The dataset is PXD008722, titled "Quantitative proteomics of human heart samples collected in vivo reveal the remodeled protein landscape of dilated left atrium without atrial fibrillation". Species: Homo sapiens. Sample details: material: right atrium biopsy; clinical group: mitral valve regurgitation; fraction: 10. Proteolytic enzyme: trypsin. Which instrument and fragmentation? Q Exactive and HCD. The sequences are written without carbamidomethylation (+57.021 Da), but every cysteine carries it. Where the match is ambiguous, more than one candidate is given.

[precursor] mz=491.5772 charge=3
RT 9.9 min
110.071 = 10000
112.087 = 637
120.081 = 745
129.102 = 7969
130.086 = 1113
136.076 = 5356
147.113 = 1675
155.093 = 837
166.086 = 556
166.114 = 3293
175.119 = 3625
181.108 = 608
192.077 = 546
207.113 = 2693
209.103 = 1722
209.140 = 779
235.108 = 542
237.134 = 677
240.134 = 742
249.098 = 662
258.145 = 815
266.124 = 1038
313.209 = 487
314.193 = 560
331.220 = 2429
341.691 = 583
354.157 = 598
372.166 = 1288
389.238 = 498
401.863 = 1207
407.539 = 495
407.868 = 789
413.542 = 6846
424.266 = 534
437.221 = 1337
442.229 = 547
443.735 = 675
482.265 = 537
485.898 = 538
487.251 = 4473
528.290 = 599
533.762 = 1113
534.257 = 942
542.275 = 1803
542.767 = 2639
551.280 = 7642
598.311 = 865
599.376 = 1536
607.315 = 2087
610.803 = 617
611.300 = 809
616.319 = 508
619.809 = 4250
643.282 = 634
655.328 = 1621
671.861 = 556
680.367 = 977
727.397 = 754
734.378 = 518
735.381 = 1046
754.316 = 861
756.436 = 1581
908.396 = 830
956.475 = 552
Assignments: immonium H = 110.071, immonium R-NH3 = 112.087, immonium F = 120.081, immonium Y = 136.076, y2++ = 166.114, y1 = 175.119, int AH-CO = 181.108, a2 = 207.113, int AH = 209.103, int HV-CO = 209.140, b2 = 235.108, int HV = 237.134, int HQ = 266.124, y2-H2O = 313.209, y2-NH3 = 314.193, y2 = 331.220, y5++ = 341.691, b3-H2O = 354.157, b3 = 372.166, y10+++ = 413.542, y11+++ = 437.221, y7++ = 443.735, prec-NH3+++ = 485.898, y8++ = 487.251, y4-NH3 = 528.290, y9-H2O++ = 542.275, y9-NH3++ = 542.767, y9++ = 551.280, y10-H2O++ = 610.803, y10-NH3++ = 611.300, y10++ = 619.809, y11++ = 655.328, y8-NH3 = 956.475
Likeliest peptide: YAHQSGFHVDRR
Estimated confidence: firm, 99%
Mods: none
Formula: C64H93N23O18
Theoretical neutral mass: 1471.7069 Da
Explained intensity: 68%
Cleavages seen: 8 of 11
Observed mass: 1471.710 Da